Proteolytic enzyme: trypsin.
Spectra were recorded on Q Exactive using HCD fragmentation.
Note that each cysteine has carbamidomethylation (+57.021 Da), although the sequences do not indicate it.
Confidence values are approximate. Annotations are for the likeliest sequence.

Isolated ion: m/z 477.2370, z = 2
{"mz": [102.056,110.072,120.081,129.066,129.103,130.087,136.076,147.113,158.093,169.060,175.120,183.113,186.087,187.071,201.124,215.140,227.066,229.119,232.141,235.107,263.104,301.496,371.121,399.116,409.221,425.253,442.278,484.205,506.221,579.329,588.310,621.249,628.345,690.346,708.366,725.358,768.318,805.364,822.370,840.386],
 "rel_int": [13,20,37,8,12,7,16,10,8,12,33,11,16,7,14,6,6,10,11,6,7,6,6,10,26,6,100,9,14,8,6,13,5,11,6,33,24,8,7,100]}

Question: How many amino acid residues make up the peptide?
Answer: 9 residues.

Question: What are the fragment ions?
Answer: 175.120 (y1 +R) | 232.141 (y2 +G) | 442.278 (y4 +PL) | 628.345 (y6 +GE) | 725.358 (y7 +N[-17.0265]) | 840.386 (y8 +D) | 229.119 (b2 +LD) | 158.093 (y1-NH3) | 425.253 (y4-NH3) | 822.370 (y8-H2O) | 201.124 (a2) | 169.060 (int(GE-H2O)) | 187.071 (int(GE)) | 399.116 (int(DN[-17.0265]GE)) | 102.056 (imm E)

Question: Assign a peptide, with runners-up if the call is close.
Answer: LDN[-17.0265]GEPLGR
Estimated confidence: 90%

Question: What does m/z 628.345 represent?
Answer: m/z 628.345 represents y6, namely the last 6 residues (GEPLGR), charge 1+.

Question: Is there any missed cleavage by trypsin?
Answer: Zero missed sites.

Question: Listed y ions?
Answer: y1, y2, y4, y6, y7 and y8.

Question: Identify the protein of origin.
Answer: Heat shock protein HSP 90-alpha (HSP90AA1, P11501, Gallus gallus), residues 173 to 181; it is shared, with other genes numbering 4.